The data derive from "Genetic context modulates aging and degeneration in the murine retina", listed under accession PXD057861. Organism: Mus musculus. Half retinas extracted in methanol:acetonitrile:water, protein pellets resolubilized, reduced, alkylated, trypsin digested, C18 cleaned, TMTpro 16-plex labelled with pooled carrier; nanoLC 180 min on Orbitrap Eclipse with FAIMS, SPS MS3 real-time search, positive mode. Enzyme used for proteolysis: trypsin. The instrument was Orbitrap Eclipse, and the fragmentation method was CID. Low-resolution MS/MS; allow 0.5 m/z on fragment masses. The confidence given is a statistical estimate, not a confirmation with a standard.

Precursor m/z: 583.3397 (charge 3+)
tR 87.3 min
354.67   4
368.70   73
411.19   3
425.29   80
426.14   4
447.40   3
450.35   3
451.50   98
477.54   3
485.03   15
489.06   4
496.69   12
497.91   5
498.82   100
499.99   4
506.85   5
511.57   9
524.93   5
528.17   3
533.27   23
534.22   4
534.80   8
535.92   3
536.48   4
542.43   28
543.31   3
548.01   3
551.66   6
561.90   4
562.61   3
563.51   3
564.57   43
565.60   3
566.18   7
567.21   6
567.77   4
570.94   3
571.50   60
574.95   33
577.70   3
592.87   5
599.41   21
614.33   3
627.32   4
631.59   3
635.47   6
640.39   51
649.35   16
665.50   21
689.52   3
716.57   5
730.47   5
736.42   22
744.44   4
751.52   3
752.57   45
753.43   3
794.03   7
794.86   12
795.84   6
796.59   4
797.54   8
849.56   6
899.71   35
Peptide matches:
- [TMTpro]-YMHLFSTIK[TMTpro] (high)
Chemical formula: C70[13C]14H132N14[15N]4O19S | Precursor mass error: -0.9 ppm | Matched intensity: 75% | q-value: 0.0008 | Protein: Ciliary neurotrophic factor receptor subunit alpha (Cntfr, O88507) | Protein's organism: Mus musculus | Neutral mass: 1746.997 Da | Order not shown by the fragments: Y1-M2
Fragment annotation: b3^2 368.70, b4^2 425.29, y5^2 450.35, y1 451.50, b5^2 498.82, b6-H2O^2 533.27, b6^2 542.43, y2 564.57, y2 isotope 565.60, a2 571.50, b7^2 592.87, b2 599.41, b8-H2O^2 or y8^2 640.39, b8^2 649.35, y3 665.50, b3 736.42, y4 752.57, y4 isotope 753.43, b4 849.56, y5 899.71